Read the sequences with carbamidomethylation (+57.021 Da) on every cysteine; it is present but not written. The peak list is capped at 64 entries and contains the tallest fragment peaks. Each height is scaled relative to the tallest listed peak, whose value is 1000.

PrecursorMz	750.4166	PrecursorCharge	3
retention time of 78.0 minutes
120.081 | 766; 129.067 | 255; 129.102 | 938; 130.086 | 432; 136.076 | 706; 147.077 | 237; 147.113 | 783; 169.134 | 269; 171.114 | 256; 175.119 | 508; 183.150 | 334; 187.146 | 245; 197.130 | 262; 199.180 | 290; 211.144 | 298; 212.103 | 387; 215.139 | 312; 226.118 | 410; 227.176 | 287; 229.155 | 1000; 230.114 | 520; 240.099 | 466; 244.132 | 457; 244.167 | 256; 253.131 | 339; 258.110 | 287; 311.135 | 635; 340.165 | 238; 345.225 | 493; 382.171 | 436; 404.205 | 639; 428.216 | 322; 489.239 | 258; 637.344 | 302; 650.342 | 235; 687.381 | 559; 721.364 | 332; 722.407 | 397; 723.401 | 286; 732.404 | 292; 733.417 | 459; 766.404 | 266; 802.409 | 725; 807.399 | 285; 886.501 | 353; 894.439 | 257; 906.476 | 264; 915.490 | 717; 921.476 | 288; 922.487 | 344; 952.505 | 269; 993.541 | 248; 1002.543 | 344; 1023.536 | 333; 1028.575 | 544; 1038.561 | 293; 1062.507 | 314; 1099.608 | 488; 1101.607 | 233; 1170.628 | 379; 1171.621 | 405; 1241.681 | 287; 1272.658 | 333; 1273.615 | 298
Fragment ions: no assignments
Proposed peptide: unassigned
Observed mass: 2248.228 Da

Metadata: Sample species: Sporothrix sp. For digestion, trypsin was used. Tandem mass spectra were obtained on Orbitrap Exploris 480 by means of HCD fragmentation.